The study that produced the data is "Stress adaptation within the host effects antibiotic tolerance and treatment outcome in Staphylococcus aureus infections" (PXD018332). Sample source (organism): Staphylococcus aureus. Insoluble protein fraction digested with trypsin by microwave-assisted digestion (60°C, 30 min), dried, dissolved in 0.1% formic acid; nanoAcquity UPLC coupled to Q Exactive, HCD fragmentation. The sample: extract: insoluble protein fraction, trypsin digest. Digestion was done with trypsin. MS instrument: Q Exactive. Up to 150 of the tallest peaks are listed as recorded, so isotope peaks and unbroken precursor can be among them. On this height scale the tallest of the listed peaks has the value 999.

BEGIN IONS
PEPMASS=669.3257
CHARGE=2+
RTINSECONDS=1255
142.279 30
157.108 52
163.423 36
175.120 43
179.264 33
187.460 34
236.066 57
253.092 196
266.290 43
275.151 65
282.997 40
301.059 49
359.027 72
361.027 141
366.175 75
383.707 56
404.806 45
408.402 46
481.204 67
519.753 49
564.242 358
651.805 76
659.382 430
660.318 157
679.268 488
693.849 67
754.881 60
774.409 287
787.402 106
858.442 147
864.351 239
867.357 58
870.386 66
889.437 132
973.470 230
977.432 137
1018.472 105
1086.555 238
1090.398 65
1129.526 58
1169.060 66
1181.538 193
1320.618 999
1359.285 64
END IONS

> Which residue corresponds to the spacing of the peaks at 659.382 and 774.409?
The gap amounts to 115.027; the matching residue is aspartate (D) at residue mass 115.027.

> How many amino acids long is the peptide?
The peptide has 11 residues.

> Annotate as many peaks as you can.
679.268 = b5, 659.382 = y6, 564.242 = b4, 774.409 = y7, 864.351 = b7, 1181.538 = y10, 660.318 = precursor-H2O^2, 977.432 = b8, 889.437 = y8, 1018.472 = y9, 157.108 = y1-H2O, 175.120 = y1

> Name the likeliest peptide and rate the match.
RYEDDGQLVSR (0.99)

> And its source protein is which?
5-oxoprolinase subunit A (pxpA, P67622), residues 169 to 179.